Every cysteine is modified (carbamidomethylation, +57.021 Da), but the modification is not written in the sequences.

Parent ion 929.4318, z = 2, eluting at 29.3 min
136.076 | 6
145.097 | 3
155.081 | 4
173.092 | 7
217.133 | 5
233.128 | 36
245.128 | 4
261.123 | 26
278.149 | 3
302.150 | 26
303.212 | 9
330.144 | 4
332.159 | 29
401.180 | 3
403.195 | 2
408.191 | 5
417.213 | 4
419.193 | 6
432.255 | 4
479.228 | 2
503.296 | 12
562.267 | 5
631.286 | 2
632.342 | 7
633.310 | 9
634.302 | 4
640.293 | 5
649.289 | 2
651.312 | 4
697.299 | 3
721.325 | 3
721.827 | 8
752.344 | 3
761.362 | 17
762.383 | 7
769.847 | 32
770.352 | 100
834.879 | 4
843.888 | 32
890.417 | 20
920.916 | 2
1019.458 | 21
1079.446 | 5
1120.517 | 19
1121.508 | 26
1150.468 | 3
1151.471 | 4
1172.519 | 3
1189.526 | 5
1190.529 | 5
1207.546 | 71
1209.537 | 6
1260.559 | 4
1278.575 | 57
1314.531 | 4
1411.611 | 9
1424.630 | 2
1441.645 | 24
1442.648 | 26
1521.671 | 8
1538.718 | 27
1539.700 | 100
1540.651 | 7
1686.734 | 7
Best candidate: ATFPYASTEEEEAERK [99%]
Modified residues: none
Theoretical neutral mass: 1856.8428 Da
Explained intensity: 60%
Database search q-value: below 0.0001
Protein match: HTH APSES-type domain-containing protein (SMACR_04680, A0A8S8ZTE3)
Residues: 102-117
Observed mass: 1856.849 Da
Residues whose order the peaks leave open: A1-T2, R15-K16
Identified fragments:
Y immonium 136.076
a2 145.097
b2-H2O 155.081
b2 173.092
int. FP-CO 217.133
int. PY-CO 233.128
int. FP 245.128
int. PY 261.123
b3-H2O 302.150
y2 303.212
int. PYA 332.159
int. FPY 408.191
b4 417.213
int. PYAS 419.193
y3 432.255
int. FPYA 479.228
y4 503.296
b5-H2O 562.267
y11-NH3(2+) 631.286
y5 632.342
b6-H2O 633.310
b6 651.312
y12(2+) 721.325
y13(2+) 769.847
y14-NH3(2+) 834.879
y7 890.417
parent-NH3(2+) 920.916
y8 1019.458
y9 1120.517
y10-H2O 1189.526
y10-NH3 1190.529
y10 1207.546
y11-H2O 1260.559
y11 1278.575
y12-NH3 1424.630
y12 1441.645
y12 iso1 1442.648
y13-NH3 1521.671
y13 1538.718

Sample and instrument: Organism(s): Sordaria macrospora. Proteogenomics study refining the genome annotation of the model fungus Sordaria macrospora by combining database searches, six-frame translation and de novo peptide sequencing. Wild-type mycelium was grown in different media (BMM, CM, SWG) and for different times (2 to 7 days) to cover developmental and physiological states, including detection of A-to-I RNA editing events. Conditions of this sample: strain: R19027 (wild type); genotype: wild type; genome: PRJNA391581; material: mycelium; time: 7 days; medium: BMM liquid medium; method: trypsin digestion, pH 8. Protein digestion was performed with trypsin.